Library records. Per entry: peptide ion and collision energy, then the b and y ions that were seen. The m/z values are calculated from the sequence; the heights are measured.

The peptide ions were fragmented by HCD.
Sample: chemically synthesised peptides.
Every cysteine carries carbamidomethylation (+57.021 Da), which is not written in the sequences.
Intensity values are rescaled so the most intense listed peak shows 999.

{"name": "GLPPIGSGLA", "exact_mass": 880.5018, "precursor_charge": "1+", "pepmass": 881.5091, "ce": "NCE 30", "data": [[268.17, 20, "b3"], [365.22, 50, "b4"], [478.30, 20, "b5"], [535.32, 20, "b6"], [614.35, 70, "y7"], [622.36, 80, "b7"], [679.38, 20, "b8"], [711.40, 999, "y8"], [792.46, 40, "b9"]]}

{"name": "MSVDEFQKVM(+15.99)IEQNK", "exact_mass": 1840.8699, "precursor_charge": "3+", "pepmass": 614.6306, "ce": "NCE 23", "data": [[147.11, 25, "y1"], [219.08, 350, "b2"], [318.15, 25, "b3"], [389.21, 25, "y3"], [433.18, 87, "b4"], [503.27, 87, "y8++"], [518.26, 37, "y4"], [567.30, 125, "y9++"], [631.34, 37, "y5"], [640.84, 287, "y10++"], [705.36, 287, "y11++"], [762.87, 999, "y12++"], [778.38, 100, "y6"], [812.41, 712, "y13++"], [855.92, 849, "y14++"], [877.44, 25, "y7"]]}

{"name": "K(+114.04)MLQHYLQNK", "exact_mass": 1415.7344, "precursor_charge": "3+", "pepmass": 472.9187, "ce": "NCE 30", "data": [[147.11, 390, "y1"], [261.16, 659, "y2"], [374.19, 80, "b2"], [376.70, 90, "b5++"], [389.21, 140, "y3"], [401.71, 430, "y6++"], [458.23, 100, "b6++"], [465.74, 120, "y7++"], [487.27, 90, "b3"], [502.30, 529, "y4"], [522.29, 999, "y8++"], [578.80, 110, "b8++"], [587.81, 969, "y9++"], [615.33, 90, "b4"], [665.36, 609, "y5"], [802.42, 470, "y6"], [915.45, 80, "b6"], [930.48, 120, "y7"], [1043.56, 90, "y8"]]}

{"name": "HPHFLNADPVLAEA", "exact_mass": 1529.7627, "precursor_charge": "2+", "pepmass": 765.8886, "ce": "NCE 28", "data": [[219.10, 120, "y2"], [235.12, 130, "b2"], [290.13, 110, "y3"], [403.22, 80, "y4"], [466.72, 370, "b8++"], [515.25, 999, "b9++"], [564.78, 819, "b10++"], [599.34, 80, "y6"], [621.32, 509, "b11++"], [632.33, 30, "b5"], [656.84, 480, "b12++"], [721.36, 160, "b13++"], [746.37, 30, "b6"], [817.41, 40, "b7"], [932.44, 410, "b8"], [1029.49, 50, "b9"], [1128.56, 370, "b10"], [1241.64, 150, "b11"], [1296.66, 30, "y12"], [1312.68, 80, "b12"]]}

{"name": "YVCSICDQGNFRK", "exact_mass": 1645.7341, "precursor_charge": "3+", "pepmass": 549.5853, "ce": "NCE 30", "data": [[147.11, 60, "y1"], [263.14, 170, "b2"], [303.21, 30, "y2"], [375.21, 40, "y6++"], [423.17, 50, "b3"], [450.28, 30, "y3"], [512.74, 150, "y8++"], [564.33, 30, "y4"], [569.28, 130, "y9++"], [612.79, 260, "y10++"], [621.35, 170, "y5"], [692.81, 999, "y11++"], [742.34, 180, "y12++"], [749.41, 220, "y6"], [864.43, 150, "y7"], [1024.46, 300, "y8"], [1137.55, 70, "y9"], [1224.58, 50, "y10"]]}